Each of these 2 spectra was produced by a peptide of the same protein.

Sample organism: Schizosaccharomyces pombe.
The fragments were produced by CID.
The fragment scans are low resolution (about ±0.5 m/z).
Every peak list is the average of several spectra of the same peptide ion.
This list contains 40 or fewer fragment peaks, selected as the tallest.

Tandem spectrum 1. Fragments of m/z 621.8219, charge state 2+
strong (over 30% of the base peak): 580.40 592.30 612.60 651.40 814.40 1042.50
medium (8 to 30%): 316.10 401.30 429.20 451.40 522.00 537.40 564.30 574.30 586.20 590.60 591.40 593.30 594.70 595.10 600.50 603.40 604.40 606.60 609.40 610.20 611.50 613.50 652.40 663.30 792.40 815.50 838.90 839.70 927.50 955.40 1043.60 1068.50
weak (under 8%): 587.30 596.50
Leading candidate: LSDLYAEYLR (99%)
Fragment matches: 814.40 is y6; 651.40 is y5; 612.60 is p-H2O 2+; 580.40 is y4; 592.30 is b5; 1042.50 is y8; 451.40 is y3; 815.50 is y6 M+1; 401.30 is a4; 316.10 is b3; 927.50 is y7; 429.20 is b4; 1068.50 is b9; 574.30 is b5-H2O; 652.40 is y5 M+1; 792.40 is b7; 663.30 is b6; 564.30 is a5; 1043.60 is y8 M+1; 522.00 is y8 2+; 593.30 is b5 M+1; 955.40 is b8

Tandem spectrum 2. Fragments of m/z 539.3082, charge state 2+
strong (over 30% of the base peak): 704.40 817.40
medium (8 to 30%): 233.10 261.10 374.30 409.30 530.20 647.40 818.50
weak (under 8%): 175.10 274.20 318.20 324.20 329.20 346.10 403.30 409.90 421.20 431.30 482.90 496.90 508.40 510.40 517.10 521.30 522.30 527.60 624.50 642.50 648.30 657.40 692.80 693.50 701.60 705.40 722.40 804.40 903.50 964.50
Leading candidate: LFLGPEFVR (99%)
Fragment matches: 817.40 is y7; 704.40 is y6; 647.40 is y5; 261.10 is b2; 409.30 is y7 2+; 233.10 is a2; 374.30 is b3; 530.20 is p-H2O 2+; 818.50 is y7 M+1; 324.20 is y5 2+; 431.30 is b4; 705.40 is y6 M+1; 903.50 is b8; 482.90 is y8 2+; 648.30 is y5 M+1; 421.20 is y3; 804.40 is b7; 274.20 is y2; 657.40 is b6; 175.10 is y1

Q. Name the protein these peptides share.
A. NURS complex subunit pir2 (pir2, O94326).

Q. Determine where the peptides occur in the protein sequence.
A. LSDLYAEYLR (373-382), LFLGPEFVR (484-492).

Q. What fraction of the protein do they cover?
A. The peptides cover 19 of the 609 residues, i.e. 3%.